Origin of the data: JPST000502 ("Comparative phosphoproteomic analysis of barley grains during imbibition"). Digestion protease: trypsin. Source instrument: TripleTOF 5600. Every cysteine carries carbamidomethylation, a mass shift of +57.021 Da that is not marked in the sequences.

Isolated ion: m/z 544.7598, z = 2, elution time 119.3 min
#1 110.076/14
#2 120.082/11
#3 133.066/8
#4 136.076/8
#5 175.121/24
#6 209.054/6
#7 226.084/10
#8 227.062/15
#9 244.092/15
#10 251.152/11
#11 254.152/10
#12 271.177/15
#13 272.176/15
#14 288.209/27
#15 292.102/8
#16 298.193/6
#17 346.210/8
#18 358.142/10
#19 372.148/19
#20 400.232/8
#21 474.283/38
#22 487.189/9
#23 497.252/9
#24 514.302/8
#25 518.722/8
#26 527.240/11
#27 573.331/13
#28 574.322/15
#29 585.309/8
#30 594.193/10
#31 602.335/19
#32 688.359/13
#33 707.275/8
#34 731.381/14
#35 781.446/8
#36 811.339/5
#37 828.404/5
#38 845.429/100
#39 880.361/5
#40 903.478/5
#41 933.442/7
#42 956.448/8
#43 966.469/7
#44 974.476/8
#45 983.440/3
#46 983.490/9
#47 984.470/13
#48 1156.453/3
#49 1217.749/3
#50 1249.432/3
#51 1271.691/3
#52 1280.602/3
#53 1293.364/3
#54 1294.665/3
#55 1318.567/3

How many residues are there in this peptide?
Its length is 8 residues.

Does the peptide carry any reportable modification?
No, none to report.

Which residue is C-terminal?
That is arginine (R).

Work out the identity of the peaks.
ion	m/z
y1 +R	175.121
y3 +WI	474.283
y4 +Q	602.335
y5 +E	731.381
y6 +N	845.429
b2 +DQ	244.092
b3 +N	358.142
y2-17	271.177
y4-17	585.309
y6-17	828.404
y7-17	956.448
b2-18	226.084

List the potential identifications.
#1 DQNEQWIR (very high)

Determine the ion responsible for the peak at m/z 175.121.
For m/z 175.121, the assignment is y1: the last residue (R), charge 1+.

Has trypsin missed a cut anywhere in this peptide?
None present.